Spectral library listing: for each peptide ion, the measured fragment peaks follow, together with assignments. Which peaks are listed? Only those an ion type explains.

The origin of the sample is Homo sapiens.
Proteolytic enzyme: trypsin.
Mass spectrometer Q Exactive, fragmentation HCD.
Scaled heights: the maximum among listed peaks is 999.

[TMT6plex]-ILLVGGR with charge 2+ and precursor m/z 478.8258
158.092 ... 149 (y1-NH3)
175.119 ... 617 (y1)
199.180 ... 71 (int LL-CO)
227.175 ... 113 (int LL)
230.170 ... 999 (tag ion)
272.135 ... 276 (y3-NH3)
289.162 ... 69 (y3)
315.259 ... 260 (a1)
343.254 ... 430 (b1)
371.204 ... 99 (y4-NH3)
388.232 ... 78 (y4)
456.338 ... 767 (b2)
470.313 ... 120 (precursor-NH3++)
501.314 ... 102 (y5)
569.422 ... 718 (b3)
614.398 ... 271 (y6)
668.491 ... 206 (b4)
Certainty: 0.98

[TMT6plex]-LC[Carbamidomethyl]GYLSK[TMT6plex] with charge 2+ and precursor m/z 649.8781
136.076 ... 81 (immonium Y)
230.170 ... 999 (tag ion)
315.259 ... 158 (a1)
343.254 ... 181 (b1)
376.275 ... 367 (y1)
463.307 ... 236 (y2)
503.283 ... 57 (b2)
560.305 ... 92 (b3)
576.390 ... 97 (y3)
695.373 ... 152 (a4)
723.369 ... 187 (b4)
796.474 ... 119 (y5)
836.452 ... 130 (b5)
923.482 ... 55 (b6)
956.508 ... 162 (y6)
Certainty: 0.99

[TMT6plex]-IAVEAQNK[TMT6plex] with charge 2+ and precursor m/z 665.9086
230.170 ... 999 (tag ion)
315.260 ... 231 (a1)
343.254 ... 316 (b1)
376.276 ... 227 (y1)
386.297 ... 44 (a2)
414.291 ... 372 (b2)
485.363 ... 41 (a3)
490.319 ... 141 (y2)
513.360 ... 151 (b3)
601.349 ... 45 (y3-NH3)
614.408 ... 45 (a4)
618.377 ... 102 (y3)
642.403 ... 234 (b4)
657.400 ... 43 (precursor-NH3++)
689.414 ... 208 (y4)
713.440 ... 105 (b5)
818.457 ... 148 (y5)
841.500 ... 91 (b6)
917.526 ... 120 (y6)
955.539 ... 39 (b7)
988.564 ... 225 (y7)
Certainty: 0.99

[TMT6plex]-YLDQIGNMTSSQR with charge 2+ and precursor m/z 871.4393
136.076 ... 66 (immonium Y)
158.093 ... 53 (y1-NH3)
175.119 ... 332 (y1)
216.098 ... 61 (int SQ)
230.170 ... 999 (tag ion)
365.239 ... 248 (a1)
393.233 ... 473 (b1)
506.318 ... 147 (b2)
621.344 ... 874 (b3)
749.402 ... 423 (b4)
862.487 ... 142 (b5)
862.928 ... 53 (precursor-NH3++)
880.394 ... 170 (y8)
919.506 ... 110 (b6)
993.475 ... 168 (y9)
1033.552 ... 236 (b7)
1103.522 ... 53 (y10-H2O)
1104.511 ... 119 (y10-NH3)
1121.534 ... 705 (y10)
1236.562 ... 266 (y11)
1349.641 ... 269 (y12)
Certainty: 0.99

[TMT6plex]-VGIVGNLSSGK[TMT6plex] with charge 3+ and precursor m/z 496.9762
230.170 ... 999 (tag ion)
301.244 ... 112 (a1)
329.239 ... 138 (b1)
376.275 ... 551 (y1)
386.260 ... 418 (b2)
433.297 ... 450 (y2)
471.349 ... 264 (a3)
499.344 ... 794 (b3)
520.329 ... 564 (y3)
598.412 ... 346 (b4)
607.361 ... 514 (y4)
655.434 ... 307 (b5)
741.480 ... 162 (a6)
769.477 ... 574 (b6)
Certainty: 0.99